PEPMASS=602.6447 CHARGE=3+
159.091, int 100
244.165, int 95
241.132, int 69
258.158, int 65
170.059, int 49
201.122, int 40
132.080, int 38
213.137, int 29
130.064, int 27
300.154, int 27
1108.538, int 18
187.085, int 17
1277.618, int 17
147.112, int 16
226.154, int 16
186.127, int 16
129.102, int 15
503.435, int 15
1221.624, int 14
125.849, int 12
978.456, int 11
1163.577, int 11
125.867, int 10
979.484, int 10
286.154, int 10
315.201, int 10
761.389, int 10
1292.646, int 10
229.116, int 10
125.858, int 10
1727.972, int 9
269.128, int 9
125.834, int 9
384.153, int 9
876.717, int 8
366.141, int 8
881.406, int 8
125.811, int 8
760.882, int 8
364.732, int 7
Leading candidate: WVDIALECERYLAPK
Chance of being right: 99%
Close rivals: none close
Modified residues: none
Chemical formula: C83H128N20O23S
Monoisotopic mass: 1804.9182 Da
Share of listed intensity explained: 54%
Bond coverage: 8 of 14
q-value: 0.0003
Neutral mass: 1804.912 Da
Order not fixed by the main ion series: W1-V2, D3-I4, C8-L12
Peak labels: 147.11 [y1+], 244.17 [y2+], 315.20 [y3+], 979.48 [y8+], 1108.54 [y9+], 1221.62 [y10+], 1292.65 [y11+], 760.88 [y13++], 286.15 [b2+], 129.10 [y1-H2O+], 226.15 [y2-H2O+], 258.16 [a2+], 201.12 [int DI-CO], 229.12 [int DI], 300.15 [int DIA], 159.09 [imm W], 761.39 [y13++ iso1]

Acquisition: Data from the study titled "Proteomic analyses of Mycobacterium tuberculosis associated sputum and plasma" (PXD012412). The study's record names Mycobacterium tuberculosis and Homo sapiens. Enzyme used for proteolysis: trypsin. Setup: Q Exactive, HCD.